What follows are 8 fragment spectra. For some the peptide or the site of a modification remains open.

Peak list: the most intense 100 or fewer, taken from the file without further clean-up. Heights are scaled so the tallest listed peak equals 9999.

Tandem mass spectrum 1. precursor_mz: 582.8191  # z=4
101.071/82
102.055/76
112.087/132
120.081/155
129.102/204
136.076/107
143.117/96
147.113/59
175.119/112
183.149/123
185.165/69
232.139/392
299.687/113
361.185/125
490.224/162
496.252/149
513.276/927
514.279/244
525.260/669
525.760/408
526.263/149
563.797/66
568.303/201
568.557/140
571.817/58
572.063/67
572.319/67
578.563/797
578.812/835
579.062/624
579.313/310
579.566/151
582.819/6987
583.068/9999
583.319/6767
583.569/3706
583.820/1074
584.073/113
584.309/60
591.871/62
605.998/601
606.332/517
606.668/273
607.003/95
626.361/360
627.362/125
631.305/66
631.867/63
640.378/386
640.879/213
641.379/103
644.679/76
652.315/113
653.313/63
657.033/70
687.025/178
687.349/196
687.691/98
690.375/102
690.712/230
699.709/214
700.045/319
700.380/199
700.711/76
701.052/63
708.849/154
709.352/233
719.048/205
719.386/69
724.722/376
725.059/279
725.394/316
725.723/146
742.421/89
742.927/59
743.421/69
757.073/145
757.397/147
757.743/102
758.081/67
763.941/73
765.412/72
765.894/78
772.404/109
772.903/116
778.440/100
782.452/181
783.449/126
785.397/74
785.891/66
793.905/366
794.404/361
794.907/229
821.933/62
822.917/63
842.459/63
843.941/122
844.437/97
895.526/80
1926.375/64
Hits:
1. RIQDIVGILRDFGAQREEGR (prob. 99%)
Modifications: none; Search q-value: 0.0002; Taxon: Homo sapiens; Precursor neutral mass: 2327.247 Da
Matched peaks: 175.119 [y1] | 232.139 [y2] | 361.185 [y3] | 490.224 [y4] | 525.260 [y9++] | 568.303 [y15+++] | 605.998 [y16+++] | 687.025 [y18+++] | 724.722 [y19+++] | 513.276 [b4] | 626.361 [b5] | 782.452 [b7] | 895.526 [b8] | 640.378 [b11++] | 742.421 [b13++] | 699.709 [b18+++] | 652.315 [y11-NH3++] | 708.849 [y12-NH3++] | 793.905 [y14-NH3++] | 496.252 [b4-NH3] | 631.867 [b11-NH3++] | 578.563 [p-NH3++++] | 582.819 [p++++] | 101.071 [immonium Q] | 102.055 [immonium E] | 112.087 [immonium R-NH3] | 120.081 [immonium F] | 514.279 [b4 13C] | 525.760 [y9++ 13C] | 526.263 [y9++ 13C2] | 578.812 [p-NH3++++ 13C] | 579.062 [p-NH3++++ 13C2] | 579.313 [p-NH3++++ 13C3] | 583.068 [p++++ 13C] | 583.319 [p++++ 13C2] | 583.569 [p++++ 13C3] | 606.332 [y16+++ 13C] | 606.668 [y16+++ 13C2] | 607.003 [y16+++ 13C3] | 627.362 [b5 13C] | 640.879 [b11++ 13C] | 641.379 [b11++ 13C2] | 700.045 [b18+++ 13C] | 700.380 [b18+++ 13C2] | 700.711 [b18+++ 13C3] | 709.352 [y12-NH3++ 13C] | 725.059 [y19+++ 13C] | 725.394 [y19+++ 13C2] | 725.723 [y19+++ 13C3] | 742.927 [b13++ 13C] | 783.449 [b7 13C] | 794.404 [y14-NH3++ 13C] | 794.907 [y14-NH3++ 13C2]

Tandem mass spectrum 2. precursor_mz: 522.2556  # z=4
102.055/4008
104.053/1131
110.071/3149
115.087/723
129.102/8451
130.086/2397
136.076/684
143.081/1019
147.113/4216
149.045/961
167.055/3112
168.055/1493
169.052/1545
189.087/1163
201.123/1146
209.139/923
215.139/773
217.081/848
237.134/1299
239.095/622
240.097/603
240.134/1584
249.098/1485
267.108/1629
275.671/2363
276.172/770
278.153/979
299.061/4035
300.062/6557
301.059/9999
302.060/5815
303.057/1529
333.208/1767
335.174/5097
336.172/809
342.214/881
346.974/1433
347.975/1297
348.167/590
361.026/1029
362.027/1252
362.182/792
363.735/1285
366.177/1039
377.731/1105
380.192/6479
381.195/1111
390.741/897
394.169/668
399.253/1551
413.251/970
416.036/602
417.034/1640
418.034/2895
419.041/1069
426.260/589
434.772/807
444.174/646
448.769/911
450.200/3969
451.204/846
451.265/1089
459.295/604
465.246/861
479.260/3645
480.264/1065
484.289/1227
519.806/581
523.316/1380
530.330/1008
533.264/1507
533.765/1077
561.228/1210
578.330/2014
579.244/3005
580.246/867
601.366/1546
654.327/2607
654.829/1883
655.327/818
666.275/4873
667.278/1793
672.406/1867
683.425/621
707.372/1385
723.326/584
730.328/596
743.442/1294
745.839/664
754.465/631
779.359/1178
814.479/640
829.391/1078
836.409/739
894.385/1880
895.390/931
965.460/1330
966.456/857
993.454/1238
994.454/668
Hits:
1. LEHVVEEEKVDISEDGMK (prob. 99%)
Modifications: none; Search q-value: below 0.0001; Taxon: Homo sapiens; Precursor neutral mass: 2084.993 Da
Matched peaks: 147.113 [y1] | 278.153 [y2] | 335.174 [y3] | 450.200 [y4] | 579.244 [y5] | 666.275 [y6] | 779.359 [y7] | 894.385 [y8] | 993.454 [y9] | 380.192 [b3] | 479.260 [b4] | 240.134 [b4++] | 578.330 [b5] | 707.372 [b6] | 836.409 [b7] | 965.460 [b8] | 654.327 [b11++] | 129.102 [y1-H2O] | 130.086 [y1-NH3] | 561.228 [y5-H2O] | 745.839 [y13-H2O++] | 362.182 [b3-H2O] | 215.139 [a2] | 451.265 [a4] | 348.167 [internal EHV-H2O] | 366.177 [internal EHV] | 465.246 [internal EHVV] | 102.055 [immonium E] | 104.053 [immonium M] | 110.071 [immonium H] | 381.195 [b3 13C] | 451.204 [y4 13C] | 480.264 [b4 13C] | 580.246 [y5 13C] | 654.829 [b11++ 13C] | 655.327 [b11++ 13C2] | 667.278 [y6 13C] | 895.390 [y8 13C] | 966.456 [b8 13C] | 994.454 [y9 13C]

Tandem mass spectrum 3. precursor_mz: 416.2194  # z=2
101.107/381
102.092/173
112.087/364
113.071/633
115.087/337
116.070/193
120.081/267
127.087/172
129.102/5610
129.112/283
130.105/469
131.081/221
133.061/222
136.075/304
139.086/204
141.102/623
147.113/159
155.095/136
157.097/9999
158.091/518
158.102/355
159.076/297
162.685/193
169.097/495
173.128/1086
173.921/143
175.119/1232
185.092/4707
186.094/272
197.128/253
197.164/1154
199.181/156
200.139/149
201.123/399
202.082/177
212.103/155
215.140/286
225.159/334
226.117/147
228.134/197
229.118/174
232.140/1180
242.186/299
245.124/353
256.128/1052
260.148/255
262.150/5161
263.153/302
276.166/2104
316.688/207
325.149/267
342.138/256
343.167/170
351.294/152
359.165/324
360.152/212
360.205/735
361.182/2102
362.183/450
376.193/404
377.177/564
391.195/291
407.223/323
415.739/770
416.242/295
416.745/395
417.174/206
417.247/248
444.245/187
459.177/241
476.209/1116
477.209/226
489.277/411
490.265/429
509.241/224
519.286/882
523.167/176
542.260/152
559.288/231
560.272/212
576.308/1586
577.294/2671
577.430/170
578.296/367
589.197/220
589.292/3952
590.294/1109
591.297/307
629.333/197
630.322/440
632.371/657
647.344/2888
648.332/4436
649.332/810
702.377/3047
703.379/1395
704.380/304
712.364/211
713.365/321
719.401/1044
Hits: no reliable match
Precursor neutral mass: 830.424 Da

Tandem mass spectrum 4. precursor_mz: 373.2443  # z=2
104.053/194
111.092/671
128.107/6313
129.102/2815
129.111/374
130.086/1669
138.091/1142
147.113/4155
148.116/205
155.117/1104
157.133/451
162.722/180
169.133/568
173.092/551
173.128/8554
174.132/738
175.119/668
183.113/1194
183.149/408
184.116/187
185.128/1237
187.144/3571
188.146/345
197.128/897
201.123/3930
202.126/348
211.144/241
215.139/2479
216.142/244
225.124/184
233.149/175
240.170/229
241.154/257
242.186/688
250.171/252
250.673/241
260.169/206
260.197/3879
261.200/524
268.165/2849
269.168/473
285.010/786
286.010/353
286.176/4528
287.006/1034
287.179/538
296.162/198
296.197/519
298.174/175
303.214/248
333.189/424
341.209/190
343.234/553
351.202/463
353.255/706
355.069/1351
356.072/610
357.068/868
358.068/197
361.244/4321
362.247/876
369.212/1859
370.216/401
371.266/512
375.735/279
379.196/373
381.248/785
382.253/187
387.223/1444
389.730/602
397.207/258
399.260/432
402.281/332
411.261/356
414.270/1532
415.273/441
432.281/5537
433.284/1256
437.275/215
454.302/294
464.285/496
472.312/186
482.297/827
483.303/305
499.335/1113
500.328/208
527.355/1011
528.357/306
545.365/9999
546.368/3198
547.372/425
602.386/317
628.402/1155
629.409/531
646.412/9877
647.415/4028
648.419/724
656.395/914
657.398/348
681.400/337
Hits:
1. VTLATLK (prob. 95%)
Modifications: none; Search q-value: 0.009; Taxon: Homo sapiens; Precursor neutral mass: 744.474 Da
Matched peaks: 147.113 [y1] | 260.197 [y2] | 361.244 [y3] | 432.281 [y4] | 545.365 [y5] | 646.412 [y6] | 201.123 [b2] | 129.102 [y1-H2O] | 130.086 [y1-NH3] | 242.186 [y2-H2O] | 343.234 [y3-H2O] | 414.270 [y4-H2O] | 527.355 [y5-H2O] | 628.402 [y6-H2O] | 183.113 [b2-H2O] | 296.197 [b3-H2O] | 173.128 [a2] | 157.133 [internal LA-CO] | 173.092 [internal AT] | 185.128 [internal LA] | 187.144 [internal TL-CO] | 197.128 [internal TL-H2O] | 215.139 [internal TL] | 268.165 [internal TLA-H2O] | 286.176 [internal TLA] | 387.223 [internal TLAT] | 399.260 [internal LATL] | 148.116 [y1 13C] | 174.132 [a2 13C] | 184.116 [b2-H2O 13C] | 188.146 [internal TL-CO 13C] | 202.126 [b2 13C] | 216.142 [internal TL 13C] | 261.200 [y2 13C] | 269.168 [internal TLA-H2O 13C] | 287.179 [internal TLA 13C] | 362.247 [y3 13C] | 415.273 [y4-H2O 13C] | 433.284 [y4 13C] | 528.357 [y5-H2O 13C] | 546.368 [y5 13C] | 547.372 [y5 13C2] | 629.409 [y6-H2O 13C] | 647.415 [y6 13C] | 648.419 [y6 13C2]

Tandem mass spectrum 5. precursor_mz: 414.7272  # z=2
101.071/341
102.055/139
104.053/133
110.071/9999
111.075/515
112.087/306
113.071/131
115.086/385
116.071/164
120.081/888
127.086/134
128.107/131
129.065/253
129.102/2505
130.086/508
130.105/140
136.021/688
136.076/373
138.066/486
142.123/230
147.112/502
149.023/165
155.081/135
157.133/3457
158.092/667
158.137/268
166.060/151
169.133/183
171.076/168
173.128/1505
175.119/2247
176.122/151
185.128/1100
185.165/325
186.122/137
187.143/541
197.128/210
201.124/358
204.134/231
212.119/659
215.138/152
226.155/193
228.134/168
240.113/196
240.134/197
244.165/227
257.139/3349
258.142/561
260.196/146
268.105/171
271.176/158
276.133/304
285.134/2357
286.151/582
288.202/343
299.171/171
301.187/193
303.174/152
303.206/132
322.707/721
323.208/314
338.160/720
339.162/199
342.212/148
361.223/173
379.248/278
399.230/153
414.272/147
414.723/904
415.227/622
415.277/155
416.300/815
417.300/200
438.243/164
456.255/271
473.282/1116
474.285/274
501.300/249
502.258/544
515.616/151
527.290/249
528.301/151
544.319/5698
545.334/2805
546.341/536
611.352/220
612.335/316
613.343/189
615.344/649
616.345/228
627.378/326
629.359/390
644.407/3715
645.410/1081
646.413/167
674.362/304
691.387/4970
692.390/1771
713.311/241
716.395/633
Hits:
1. HFSPRGK (prob. 30%)
Precursor neutral mass: 827.440 Da
Matched peaks: 147.112 [y1] | 204.134 [y2] | 544.319 [y5] | 691.387 [y6] | 285.134 [b2] | 129.102 [y1-H2O] | 130.086 [y1-NH3] | 186.122 [y2-H2O] | 527.290 [y5-NH3] | 674.362 [y6-NH3] | 257.139 [a2] | 414.723 [p++] | 110.071 [immonium H] | 112.087 [immonium R-NH3] | 120.081 [immonium F] | 111.075 [immonium H 13C] | 130.105 [y1-H2O 13C] | 258.142 [a2 13C] | 415.227 [p++ 13C] | 692.390 [y6 13C]

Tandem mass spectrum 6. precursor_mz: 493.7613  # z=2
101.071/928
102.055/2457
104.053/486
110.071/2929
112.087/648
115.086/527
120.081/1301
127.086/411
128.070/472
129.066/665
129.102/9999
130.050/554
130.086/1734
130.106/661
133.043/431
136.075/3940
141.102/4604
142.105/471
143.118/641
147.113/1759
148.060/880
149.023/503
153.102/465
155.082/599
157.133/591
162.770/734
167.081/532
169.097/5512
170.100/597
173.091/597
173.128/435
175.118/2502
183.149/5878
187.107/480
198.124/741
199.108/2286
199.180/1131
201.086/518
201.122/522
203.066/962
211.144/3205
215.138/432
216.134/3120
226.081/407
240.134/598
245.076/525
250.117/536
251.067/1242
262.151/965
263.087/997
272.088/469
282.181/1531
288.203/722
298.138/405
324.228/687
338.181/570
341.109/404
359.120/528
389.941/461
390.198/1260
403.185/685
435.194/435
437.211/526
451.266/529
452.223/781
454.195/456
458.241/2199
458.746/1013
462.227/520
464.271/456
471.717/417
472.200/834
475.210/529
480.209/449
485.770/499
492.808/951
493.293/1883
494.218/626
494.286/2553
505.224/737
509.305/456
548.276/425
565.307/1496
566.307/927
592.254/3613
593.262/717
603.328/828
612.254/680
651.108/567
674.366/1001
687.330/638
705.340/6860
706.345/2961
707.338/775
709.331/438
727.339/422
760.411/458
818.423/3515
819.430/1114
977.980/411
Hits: no peptide assigned
Precursor neutral mass: 985.508 Da

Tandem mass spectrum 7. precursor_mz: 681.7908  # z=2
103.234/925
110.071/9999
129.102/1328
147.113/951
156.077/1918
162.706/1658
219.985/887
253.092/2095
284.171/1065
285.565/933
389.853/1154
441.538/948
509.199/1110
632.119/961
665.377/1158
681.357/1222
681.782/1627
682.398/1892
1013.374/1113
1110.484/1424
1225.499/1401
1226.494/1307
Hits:
1. HDDC(+57.02)PNKYGEK (prob. 85%)
Modifications: carbamidomethylation on C4; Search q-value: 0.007; Taxon: Homo sapiens; Precursor neutral mass: 1361.567 Da
Matched peaks: 147.113 [y1] | 1110.484 [y9] | 1225.499 [y10] | 253.092 [b2] | 129.102 [y1-H2O] | 1013.374 [b8-NH3] | 110.071 [immonium H] | 1226.494 [y10 13C]

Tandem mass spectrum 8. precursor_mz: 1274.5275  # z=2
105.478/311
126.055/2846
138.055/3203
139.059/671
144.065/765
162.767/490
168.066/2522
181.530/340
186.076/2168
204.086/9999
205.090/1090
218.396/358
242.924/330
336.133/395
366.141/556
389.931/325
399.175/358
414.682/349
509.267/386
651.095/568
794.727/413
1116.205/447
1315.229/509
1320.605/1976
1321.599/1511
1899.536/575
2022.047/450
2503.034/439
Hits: no reliable match
Precursor neutral mass: 2547.040 Da

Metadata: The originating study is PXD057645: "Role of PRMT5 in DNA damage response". Sampled organism(s): Homo sapiens. Protease for the digest: trypsin. The fragmentation method was HCD, and the measurements were made on Orbitrap Exploris 240.